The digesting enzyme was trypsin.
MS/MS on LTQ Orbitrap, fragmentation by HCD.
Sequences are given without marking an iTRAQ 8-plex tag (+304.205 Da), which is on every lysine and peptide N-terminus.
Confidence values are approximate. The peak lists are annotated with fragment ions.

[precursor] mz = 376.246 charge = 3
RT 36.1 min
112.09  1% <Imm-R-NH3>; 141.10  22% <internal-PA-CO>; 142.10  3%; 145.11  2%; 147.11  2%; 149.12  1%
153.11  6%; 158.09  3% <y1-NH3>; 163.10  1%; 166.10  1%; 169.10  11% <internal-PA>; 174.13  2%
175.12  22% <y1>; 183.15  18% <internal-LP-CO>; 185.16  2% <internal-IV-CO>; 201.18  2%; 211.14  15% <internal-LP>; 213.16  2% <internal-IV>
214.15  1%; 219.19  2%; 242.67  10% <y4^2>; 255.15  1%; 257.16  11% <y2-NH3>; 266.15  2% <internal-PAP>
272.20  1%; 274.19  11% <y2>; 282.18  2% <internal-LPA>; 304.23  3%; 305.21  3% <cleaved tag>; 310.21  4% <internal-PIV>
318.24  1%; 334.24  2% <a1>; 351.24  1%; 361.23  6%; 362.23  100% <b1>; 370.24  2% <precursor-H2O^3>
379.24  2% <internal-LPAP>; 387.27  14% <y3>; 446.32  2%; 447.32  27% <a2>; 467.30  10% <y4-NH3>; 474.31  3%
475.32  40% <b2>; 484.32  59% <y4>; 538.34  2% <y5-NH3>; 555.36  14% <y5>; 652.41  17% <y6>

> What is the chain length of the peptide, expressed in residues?
8 amino acid residues.

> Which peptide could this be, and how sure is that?
GLPAPIVR (high, 99%)